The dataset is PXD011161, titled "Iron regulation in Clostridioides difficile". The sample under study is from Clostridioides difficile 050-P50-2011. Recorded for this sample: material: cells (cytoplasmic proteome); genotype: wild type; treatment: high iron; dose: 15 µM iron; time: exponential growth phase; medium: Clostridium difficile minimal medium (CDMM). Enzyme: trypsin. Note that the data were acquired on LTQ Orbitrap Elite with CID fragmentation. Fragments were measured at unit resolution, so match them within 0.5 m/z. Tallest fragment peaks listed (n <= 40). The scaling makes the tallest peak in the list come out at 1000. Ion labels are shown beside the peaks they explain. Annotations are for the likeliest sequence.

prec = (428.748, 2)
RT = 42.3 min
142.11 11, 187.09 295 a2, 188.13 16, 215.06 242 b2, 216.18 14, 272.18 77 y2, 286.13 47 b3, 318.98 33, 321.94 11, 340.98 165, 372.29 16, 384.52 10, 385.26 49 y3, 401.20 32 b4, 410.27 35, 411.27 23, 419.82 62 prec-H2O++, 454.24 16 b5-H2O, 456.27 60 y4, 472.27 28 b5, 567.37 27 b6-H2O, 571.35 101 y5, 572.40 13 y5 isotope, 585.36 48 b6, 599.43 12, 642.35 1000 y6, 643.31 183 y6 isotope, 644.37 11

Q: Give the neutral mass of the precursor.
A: Evaluating 2 × (m/z − 1.00728) gives 855.481 Da.

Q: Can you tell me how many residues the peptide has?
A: The peptide is 8 residues long.

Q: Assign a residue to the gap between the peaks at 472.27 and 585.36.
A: Gap of 113.09 observed, consistent with residue mass 113.08 for leucine or isoleucine (L/I).

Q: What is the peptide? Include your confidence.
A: {"TIADAIPR": 0.99}

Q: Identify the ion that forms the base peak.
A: The peak at m/z 642.35 is y6: the last 6 residues (ADAIPR), charge 1+.

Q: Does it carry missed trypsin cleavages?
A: None present.

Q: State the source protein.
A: Permease (purP, A0AB74R5Q5), residues 140 to 147.